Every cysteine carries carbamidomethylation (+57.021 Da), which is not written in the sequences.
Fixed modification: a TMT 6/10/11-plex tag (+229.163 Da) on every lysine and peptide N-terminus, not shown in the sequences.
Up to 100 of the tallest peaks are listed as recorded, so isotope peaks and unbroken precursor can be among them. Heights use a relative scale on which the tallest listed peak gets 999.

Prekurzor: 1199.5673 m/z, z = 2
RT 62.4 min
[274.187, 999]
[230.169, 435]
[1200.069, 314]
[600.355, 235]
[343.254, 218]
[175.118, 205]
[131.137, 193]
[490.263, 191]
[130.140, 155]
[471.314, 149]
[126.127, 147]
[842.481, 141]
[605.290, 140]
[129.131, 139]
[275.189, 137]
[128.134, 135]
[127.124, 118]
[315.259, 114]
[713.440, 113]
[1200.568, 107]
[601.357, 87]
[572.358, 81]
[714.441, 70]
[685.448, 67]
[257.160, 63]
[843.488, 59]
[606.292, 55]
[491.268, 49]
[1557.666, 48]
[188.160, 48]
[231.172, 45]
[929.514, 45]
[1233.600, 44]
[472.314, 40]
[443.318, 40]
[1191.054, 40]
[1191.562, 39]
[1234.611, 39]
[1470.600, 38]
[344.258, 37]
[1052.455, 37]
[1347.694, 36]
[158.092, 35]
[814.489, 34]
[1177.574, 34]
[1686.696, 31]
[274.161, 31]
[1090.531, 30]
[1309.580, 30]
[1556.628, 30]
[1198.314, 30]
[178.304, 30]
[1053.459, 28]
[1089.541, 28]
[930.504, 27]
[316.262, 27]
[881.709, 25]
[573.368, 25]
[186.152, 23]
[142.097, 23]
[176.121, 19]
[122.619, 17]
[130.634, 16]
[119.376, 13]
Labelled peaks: 274.187 -> y2, 230.169 -> cleaved tag, 600.355 -> b3, 343.254 -> b1, 175.118 -> y1, 131.137 -> reporter ion, 490.263 -> y4, 130.140 -> reporter ion, 471.314 -> b2, 126.127 -> reporter ion, 842.481 -> b5, 605.290 -> y5, 129.131 -> reporter ion, 275.189 -> y2+i, 128.134 -> reporter ion, 127.124 -> reporter ion, 315.259 -> a1, 713.440 -> b4, 601.357 -> b3+i, 572.358 -> a3, 714.441 -> b4+i, 685.448 -> a4, 257.160 -> y2-NH3, 843.488 -> b5+i, 606.292 -> y5+i, 491.268 -> y4+i, 231.172 -> cleaved tag+i, 929.514 -> b6, 1233.600 -> b9, 472.314 -> b2+i, 443.318 -> a2, 1191.054 -> precursor-NH3^2, 1191.562 -> precursor-NH3^2+i, 1234.611 -> b9+i, 344.258 -> b1+i, 1052.455 -> y10, 158.092 -> y1-NH3, 814.489 -> a5, 1309.580 -> y13, 1053.459 -> y10+i, 1089.541 -> b7, 316.262 -> a1+i, 176.121 -> y1+i
Candidate: LQELESCSGLGSTSDDTDVR (prob. 0.99)
Modifications: only the fixed ones
Molecular formula: C93[13C]4H161N26[15N]O41S
Precursor mass error: +1.3 ppm
Matched intensity: 84%
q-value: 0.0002
Residues the ladder does not order: S8-G9, G11-D15, T17-D18

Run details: Organisms in this study: Homo sapiens and Mus musculus. The sample: method: TMT isobaric labelling, high pH reversed-phase fractionation, nanoLC-MS/MS DDA; fraction: fraction 7. Protease: trypsin. Fragmentation = HCD.